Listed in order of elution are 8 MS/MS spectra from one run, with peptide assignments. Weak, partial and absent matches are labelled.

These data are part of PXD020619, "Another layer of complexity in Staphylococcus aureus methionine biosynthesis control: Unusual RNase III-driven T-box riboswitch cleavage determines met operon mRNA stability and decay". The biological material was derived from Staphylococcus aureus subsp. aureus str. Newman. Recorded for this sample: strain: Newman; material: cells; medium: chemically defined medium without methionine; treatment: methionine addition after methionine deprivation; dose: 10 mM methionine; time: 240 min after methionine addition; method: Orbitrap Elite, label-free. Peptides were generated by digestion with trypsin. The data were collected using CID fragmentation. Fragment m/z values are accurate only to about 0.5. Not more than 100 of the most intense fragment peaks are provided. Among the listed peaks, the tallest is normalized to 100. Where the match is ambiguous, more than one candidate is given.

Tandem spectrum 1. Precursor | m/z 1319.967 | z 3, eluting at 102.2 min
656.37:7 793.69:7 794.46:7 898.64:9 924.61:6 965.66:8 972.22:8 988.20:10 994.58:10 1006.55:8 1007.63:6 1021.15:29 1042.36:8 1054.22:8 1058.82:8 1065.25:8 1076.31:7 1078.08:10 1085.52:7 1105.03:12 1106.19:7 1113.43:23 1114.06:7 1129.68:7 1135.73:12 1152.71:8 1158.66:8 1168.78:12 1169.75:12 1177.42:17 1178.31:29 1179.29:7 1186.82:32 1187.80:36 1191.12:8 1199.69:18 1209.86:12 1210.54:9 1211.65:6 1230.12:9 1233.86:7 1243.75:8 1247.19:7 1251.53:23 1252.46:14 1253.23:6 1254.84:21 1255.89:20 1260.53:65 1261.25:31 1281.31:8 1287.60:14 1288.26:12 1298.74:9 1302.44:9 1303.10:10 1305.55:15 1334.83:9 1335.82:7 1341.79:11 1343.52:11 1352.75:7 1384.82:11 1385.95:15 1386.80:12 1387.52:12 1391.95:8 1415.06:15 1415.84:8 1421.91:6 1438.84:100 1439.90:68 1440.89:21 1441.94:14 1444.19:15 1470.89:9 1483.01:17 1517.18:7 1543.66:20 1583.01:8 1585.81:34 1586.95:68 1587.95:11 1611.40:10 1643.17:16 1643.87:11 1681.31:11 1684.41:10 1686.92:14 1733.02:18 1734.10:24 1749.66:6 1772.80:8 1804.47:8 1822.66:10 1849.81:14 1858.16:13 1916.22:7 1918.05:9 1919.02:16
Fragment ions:
1438.84	y13
1439.90	y13+i
1586.95	y28^2
1260.53	b22^2
1585.81	y14
1186.82	b21^2
1021.15	b18^2
1178.31	b21-H2O^2
1254.84	y11
1255.89	y11+i
1543.66	y27^2
1733.02	y15
1483.01	b26^2
1858.16	b33^2
1341.79	y12
994.58	y9
1078.08	b19^2
1822.66	b32^2
1210.54	y21^2
1918.05	y17
1583.01	b28^2
1352.75	b24^2
794.46	y7
793.69	y14^2
656.37	b6-NH3
1129.68	b10
1421.91	y13-NH3
Candidate sequences:
#1 SQDVNELSKQPTPDK[Carboxymethyl]AEDNAFFPSPYSLSQYTAPK (40%)
#2 SQDVNELSK[Carboxymethyl]QPTPDKAEDNAFFPSPYSLSQYTAPK (25%)

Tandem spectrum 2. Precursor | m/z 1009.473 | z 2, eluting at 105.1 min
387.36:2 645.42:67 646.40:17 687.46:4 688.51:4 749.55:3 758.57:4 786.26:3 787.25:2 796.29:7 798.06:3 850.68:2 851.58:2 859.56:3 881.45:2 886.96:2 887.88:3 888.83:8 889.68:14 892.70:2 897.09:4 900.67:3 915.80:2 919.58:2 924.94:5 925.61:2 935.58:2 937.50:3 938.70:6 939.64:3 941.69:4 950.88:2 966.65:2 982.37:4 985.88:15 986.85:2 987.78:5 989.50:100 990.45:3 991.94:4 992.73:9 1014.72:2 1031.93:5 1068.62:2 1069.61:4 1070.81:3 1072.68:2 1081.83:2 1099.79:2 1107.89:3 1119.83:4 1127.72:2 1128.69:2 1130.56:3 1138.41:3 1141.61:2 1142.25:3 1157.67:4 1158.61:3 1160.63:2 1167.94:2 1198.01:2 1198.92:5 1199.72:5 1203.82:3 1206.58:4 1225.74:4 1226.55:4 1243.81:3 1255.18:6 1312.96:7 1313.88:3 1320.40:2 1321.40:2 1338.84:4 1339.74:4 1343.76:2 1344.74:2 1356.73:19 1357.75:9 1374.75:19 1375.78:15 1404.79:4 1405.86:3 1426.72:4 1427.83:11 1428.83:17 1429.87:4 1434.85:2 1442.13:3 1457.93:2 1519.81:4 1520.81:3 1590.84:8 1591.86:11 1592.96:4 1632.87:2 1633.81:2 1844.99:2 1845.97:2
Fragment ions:
1427.83	y12
888.83	y14^2
1590.84	y13
688.51	b6-H2O
687.46	y6
937.50	y8
850.68	y7
387.36	y3
919.58	y8-H2O
1068.62	y9
Candidate sequences:
#1 VAAWYDN[Deamidated]EMSYTAQLVR (65%)
#2 VAAWYDNEMSYTAQ[Deamidated]LVR (5%)

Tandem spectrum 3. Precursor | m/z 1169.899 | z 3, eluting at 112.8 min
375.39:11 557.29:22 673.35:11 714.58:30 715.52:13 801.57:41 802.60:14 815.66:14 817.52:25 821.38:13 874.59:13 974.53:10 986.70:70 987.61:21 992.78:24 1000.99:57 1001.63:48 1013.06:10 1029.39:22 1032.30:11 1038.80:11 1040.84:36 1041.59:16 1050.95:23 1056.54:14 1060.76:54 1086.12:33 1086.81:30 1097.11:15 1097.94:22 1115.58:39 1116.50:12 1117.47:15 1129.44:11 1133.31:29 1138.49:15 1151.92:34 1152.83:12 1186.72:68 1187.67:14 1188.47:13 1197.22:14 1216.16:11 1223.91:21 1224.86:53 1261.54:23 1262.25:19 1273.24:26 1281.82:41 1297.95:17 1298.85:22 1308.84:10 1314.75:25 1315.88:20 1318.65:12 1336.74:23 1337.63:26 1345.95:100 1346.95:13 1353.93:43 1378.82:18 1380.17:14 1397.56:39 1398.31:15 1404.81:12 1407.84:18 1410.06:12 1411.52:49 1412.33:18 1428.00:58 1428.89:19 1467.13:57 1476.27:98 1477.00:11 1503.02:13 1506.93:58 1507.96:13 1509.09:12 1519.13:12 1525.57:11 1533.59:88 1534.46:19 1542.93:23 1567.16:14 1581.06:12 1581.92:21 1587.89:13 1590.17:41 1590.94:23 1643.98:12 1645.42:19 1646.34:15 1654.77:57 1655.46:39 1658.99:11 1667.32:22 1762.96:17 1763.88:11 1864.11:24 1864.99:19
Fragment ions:
1476.27	y27^2
1533.59	y28^2
986.70	y9
1186.72	y11
1506.93	b14
1654.77	y30^2
1060.76	y29^3 or b10
1224.86	y22^2
1411.52	y26^2
1001.63	y18^2
1590.17	y29^2
801.57	y7
1115.58	y10
1397.56	b26^2
1040.84	b19^2
714.58	y6
1086.81	y20^2
817.52	b7
992.78	y18-H2O^2
1336.74	b12
557.29	b5
1667.32	b31^2
987.61	y9+i
1428.89	y13
1407.84	b13
1097.11	b20^2
802.60	y7+i
1197.22	b22^2
1187.67	y11+i
1507.96	b14+i
715.52	y6+i
1503.02	b28^2
874.59	b8
1116.50	y10+i
1643.98	b15
1318.65	b12-H2O
375.39	y3
Candidate sequences:
#1 AKELDEMGADYIAVHTGYDLQ[Deamidated]AEGQSPLESLR (75%)

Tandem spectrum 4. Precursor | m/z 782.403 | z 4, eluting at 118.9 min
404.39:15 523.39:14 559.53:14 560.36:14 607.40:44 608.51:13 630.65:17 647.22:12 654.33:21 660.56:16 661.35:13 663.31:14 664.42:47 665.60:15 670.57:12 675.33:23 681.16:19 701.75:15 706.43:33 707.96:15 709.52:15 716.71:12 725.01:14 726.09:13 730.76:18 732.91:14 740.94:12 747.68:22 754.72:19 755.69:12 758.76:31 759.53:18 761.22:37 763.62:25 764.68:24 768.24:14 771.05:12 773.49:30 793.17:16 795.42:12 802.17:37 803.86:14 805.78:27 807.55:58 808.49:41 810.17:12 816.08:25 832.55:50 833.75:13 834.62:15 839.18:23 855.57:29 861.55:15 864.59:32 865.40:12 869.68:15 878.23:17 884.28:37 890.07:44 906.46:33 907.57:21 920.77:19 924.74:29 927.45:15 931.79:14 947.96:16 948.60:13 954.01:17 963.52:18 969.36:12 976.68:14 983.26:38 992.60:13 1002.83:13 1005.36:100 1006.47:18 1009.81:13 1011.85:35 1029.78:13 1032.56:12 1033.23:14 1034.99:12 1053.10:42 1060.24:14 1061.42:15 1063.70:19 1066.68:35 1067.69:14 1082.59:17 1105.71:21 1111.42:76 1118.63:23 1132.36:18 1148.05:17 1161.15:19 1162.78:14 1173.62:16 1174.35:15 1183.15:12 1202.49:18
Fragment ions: none
Candidate sequences: no peptide assigned

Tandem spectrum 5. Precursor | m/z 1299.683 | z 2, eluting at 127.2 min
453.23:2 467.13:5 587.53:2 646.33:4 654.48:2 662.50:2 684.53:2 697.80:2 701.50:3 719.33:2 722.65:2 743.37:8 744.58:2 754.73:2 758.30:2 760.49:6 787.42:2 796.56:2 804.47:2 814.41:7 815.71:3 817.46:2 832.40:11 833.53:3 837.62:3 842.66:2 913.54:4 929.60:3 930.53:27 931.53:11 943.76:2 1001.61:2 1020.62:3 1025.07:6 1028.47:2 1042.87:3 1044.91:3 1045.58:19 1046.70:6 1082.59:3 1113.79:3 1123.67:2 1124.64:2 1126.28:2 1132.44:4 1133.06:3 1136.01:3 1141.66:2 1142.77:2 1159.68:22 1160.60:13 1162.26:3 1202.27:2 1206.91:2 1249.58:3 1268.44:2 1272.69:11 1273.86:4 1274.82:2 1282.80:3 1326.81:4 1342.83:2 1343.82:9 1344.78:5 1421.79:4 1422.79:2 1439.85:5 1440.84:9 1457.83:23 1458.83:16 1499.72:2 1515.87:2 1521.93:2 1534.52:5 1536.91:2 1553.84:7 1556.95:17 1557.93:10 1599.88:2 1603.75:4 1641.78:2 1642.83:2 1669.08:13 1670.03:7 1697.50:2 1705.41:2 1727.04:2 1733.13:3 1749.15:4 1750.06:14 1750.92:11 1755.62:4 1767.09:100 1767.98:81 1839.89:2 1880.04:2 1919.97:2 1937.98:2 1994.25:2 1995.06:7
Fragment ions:
1767.09	y17
1767.98	y17+i
930.53	y9
1457.83	y14
1159.68	y11
1045.58	y10
1556.95	y15
1458.83	y14+i
1750.06	y17-NH3
1669.08	b17
1160.60	y11+i
1750.92	y17-NH3+i
832.40	b9
1272.69	y12
931.53	y9+i
1557.93	y15+i
1343.82	y13
1440.84	y14-NH3
743.37	y7-NH3
814.41	b9-H2O
1553.84	b16
760.49	y7
1046.70	y10+i
1344.78	y13+i
1749.15	y17-H2O
913.54	y9-NH3
1273.86	y12+i
1421.79	b15-H2O
646.33	y6
1113.79	a12
701.50	b8-H2O
929.60	b10
833.53	b9+i
1880.04	y18
1123.67	b12-H2O
587.53	b6-H2O
1126.28	y23^2
804.47	a9
1994.25	y20
1536.91	b16-NH3
719.33	b8
662.50	b7
Candidate sequences:
#1 FEASVAGGIPIVNAINN[Deamidated]GLNANNISK (95%)
Calculated mass: 2597.3449 Da; Organism: Staphylococcus aureus; Order taken from the database: F1-A3, S4-A6, G18-L19, A21-K26

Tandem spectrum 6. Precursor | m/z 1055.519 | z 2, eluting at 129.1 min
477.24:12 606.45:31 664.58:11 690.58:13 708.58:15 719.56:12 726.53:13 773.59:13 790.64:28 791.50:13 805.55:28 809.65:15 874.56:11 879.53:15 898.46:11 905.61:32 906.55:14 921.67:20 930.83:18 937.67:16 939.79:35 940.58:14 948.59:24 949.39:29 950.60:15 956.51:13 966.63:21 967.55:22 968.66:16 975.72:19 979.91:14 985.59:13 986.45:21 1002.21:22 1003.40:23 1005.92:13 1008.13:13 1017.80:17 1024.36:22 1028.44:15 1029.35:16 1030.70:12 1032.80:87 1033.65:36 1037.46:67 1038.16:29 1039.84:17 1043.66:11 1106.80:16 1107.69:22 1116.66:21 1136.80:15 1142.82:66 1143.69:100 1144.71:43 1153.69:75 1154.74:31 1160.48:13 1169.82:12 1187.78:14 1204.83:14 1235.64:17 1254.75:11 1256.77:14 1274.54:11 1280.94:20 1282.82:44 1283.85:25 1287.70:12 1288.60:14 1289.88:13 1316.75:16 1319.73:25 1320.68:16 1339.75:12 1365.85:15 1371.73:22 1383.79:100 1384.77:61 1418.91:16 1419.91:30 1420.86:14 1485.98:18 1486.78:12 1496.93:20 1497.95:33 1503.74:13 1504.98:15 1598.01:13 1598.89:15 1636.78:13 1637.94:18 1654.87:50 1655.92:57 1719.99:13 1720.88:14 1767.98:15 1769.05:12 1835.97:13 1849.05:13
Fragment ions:
1383.79	y12
1153.69	y10
1384.77	y12+i
1655.92	y15+i
1654.87	y15
1282.82	y11
905.61	y8
606.45	y5
1154.74	y10+i
790.64	y7
1283.85	y11+i
1319.73	b12
948.59	y17^2
1496.93	y13
1637.94	y15-NH3
1485.98	b14-H2O
1320.68	b12+i
708.58	b7-H2O
1598.89	y14+i
809.65	b8-H2O
1767.98	y16
906.55	y8+i
1187.78	b11-NH3
1204.83	b11
726.53	b7
791.50	y7+i
1598.01	y14
1486.78	b14-H2O+i
719.56	y6
477.24	y4
1769.05	y16+i
Candidate sequences:
#1 VNQIGTLTETFDAIEMAQK with an M+1 precursor (85%)
Calculated mass: 2108.0460 Da; Organism: Staphylococcus aureus; Order taken from the database: V1-N2, T10-F11, M16-K19

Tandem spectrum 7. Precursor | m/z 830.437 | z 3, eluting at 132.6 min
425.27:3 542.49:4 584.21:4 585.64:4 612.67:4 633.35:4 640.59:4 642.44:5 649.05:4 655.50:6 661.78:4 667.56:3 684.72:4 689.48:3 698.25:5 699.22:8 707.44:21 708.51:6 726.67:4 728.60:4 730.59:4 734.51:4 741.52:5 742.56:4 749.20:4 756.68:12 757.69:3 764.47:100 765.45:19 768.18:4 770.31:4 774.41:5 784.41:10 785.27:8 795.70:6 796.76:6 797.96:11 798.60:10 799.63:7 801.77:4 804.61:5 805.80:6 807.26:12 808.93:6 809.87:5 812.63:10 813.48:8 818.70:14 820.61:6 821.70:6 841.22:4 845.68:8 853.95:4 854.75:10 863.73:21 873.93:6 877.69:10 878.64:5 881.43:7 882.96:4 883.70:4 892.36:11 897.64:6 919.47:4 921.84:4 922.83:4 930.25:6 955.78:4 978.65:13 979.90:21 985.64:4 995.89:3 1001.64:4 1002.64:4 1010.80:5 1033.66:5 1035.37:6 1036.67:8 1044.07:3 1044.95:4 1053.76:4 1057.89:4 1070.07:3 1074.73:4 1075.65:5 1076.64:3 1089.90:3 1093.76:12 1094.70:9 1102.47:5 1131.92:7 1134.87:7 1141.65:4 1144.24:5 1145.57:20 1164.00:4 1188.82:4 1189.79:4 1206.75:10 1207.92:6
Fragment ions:
764.47	y6
863.73	b16^2
1145.57	y20^2
765.45	y6+i
978.65	y8
807.26	b15^2 or y21^3
1093.76	y9
756.68	b14^2
797.96	b15-H2O^2
877.69	y7
854.75	b16-H2O^2
1206.75	y10
784.41	b7
1094.70	y9+i
699.22	b13^2
1207.92	y10+i
655.50	b6
897.64	b8
878.64	y7+i
667.56	y5
Candidate sequences:
#1 AKQDVIELEGTVLDTLPNAM[Carbamidomethyl]FK (50%)
#2 AKQDVIELEGTVLDTLPNAMFK[Carbamidomethyl] (15%)

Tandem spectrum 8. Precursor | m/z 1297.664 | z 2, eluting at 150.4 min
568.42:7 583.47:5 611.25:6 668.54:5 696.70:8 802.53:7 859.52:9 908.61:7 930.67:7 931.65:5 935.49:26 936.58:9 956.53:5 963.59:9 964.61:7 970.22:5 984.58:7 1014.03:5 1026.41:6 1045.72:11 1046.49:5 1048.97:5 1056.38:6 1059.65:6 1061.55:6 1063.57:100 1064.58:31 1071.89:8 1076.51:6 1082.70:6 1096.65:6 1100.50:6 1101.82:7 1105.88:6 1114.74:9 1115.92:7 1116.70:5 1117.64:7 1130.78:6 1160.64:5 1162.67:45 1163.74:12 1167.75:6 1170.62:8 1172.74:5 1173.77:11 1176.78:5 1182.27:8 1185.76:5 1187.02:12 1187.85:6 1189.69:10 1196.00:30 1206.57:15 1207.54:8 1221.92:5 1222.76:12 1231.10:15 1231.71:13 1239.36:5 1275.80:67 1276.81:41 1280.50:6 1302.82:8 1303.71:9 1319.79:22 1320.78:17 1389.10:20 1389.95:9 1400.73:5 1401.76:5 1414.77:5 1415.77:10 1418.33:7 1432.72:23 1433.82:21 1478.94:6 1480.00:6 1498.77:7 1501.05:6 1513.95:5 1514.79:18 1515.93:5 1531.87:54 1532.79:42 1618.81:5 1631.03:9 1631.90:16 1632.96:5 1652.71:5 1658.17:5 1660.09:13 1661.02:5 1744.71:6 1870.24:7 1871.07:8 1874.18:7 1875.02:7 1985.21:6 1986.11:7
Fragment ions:
1063.57	y9
1275.80	y11
1531.87	b13
1162.67	y10
1532.79	b13+i
1276.81	y11+i
1064.58	y9+i
935.49	y8
1432.72	b12
1319.79	b11
1433.82	b12+i
1514.79	b13-NH3
1320.78	b11+i
1631.90	y14
1231.10	b21^2
1206.57	b10
1660.09	b14
1163.74	y10+i
1415.77	b12-NH3
1189.69	b10-NH3
936.58	y8+i
963.59	b8
1207.54	b10+i
1875.02	y16+i
1874.18	y16
1061.55	b9-NH3
1632.96	y14+i
1661.02	b14+i
1515.93	b13-NH3+i
1414.77	b12-H2O
1513.95	b13-H2O
Candidate sequences:
#1 MSQVFQEIN[Deamidated]QIIVKPLDEIYAD (70%)
#2 MSQVFQEINQ[Deamidated]IIVKPLDEIYAD (20%)
Organism: Staphylococcus aureus